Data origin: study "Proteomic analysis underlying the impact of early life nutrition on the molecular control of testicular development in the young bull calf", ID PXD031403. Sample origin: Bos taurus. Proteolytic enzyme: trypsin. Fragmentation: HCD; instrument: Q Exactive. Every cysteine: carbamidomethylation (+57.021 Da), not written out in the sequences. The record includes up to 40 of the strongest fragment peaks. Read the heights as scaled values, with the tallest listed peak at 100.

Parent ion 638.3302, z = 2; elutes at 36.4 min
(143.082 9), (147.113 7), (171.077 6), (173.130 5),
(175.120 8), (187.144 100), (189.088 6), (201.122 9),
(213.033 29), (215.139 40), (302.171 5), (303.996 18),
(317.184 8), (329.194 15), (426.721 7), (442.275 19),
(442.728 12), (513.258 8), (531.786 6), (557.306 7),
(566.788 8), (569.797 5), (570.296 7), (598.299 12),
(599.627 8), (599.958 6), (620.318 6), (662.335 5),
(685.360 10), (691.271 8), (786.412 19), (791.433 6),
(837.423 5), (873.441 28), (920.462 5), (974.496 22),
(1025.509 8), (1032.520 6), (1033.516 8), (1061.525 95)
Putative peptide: TLSTSTQDLGPR
P(correct): 99%
Theoretical neutral mass: 1274.6466 Da; Precursor error: -0.6 ppm; Explained intensity: 66%; Backbone bonds with an ion: 9 of 11; Protein match: Kinesin light chain 3 (KLC3, Q2TBQ9); Residues: 494-505; Species: Bos taurus; Observed mass: 1274.646 Da
Labelled peaks: 171.077 -> internal-ST-18, 173.130 -> internal-LS-28, 175.120 -> y1, 187.144 -> a2, 189.088 -> internal-ST, 201.122 -> internal-LS, 215.139 -> b2, 302.171 -> b3, 329.194 -> y3, 442.275 -> y4, 557.306 -> y5, 685.360 -> y6, 786.412 -> y7, 873.441 -> y8, 974.496 -> y9, 1061.525 -> y10